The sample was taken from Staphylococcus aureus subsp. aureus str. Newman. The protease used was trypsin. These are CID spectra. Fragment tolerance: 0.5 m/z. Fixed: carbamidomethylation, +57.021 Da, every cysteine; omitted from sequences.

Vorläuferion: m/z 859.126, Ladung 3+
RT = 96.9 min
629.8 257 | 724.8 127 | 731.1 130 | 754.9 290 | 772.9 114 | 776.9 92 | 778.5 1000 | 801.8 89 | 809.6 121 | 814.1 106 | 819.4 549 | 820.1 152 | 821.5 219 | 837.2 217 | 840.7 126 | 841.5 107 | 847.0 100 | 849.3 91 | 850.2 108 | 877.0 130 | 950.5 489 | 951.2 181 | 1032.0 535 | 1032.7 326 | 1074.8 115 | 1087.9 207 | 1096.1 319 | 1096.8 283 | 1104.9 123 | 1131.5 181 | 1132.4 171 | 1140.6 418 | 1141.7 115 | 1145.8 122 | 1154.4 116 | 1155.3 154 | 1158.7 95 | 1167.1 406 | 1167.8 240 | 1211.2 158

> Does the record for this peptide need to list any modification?
Yes. The peptide carries the following: a heavy SILAC label on K10, a heavy SILAC label on R15 and a heavy SILAC label on K23.

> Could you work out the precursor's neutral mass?
In daltons, 2574.356, from (m/z − 1.00728) × 3.

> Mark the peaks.
629.8 (y11++), 819.4 (y15++), 877.0 (y16++ +D), 950.5 (y17++ +F), 1032.0 (y18++ +Y), 1096.1 (y19++ +Q), 754.9 (y20+++ +A), 1167.1 (y21++ +A), 778.5 (y21+++), 1104.9 (b20++), 1211.2 (b22++ +VL), 1131.5 (b10 or y20++), 1145.8 (y10 or b21-H2O++)

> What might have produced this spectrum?
IEAAQYFDGK(+8.01)GEIPR(+10.01)EDVATVLK(+8.01)
Probability: 99%

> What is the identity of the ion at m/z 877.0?
That peak, m/z 877.0, is y16++: the last 16 residues (DGKGEIPREDVATVLK), charge 2+.

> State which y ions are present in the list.
y11, y15, y16, y17, y18, y19, y20 and y21.

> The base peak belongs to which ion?
The signal at m/z 778.5 is annotated y21+++: the last 21 residues (AAQYFDGKGEIPREDVATVLK), charge 3+.

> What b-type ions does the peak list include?
b20 and b22.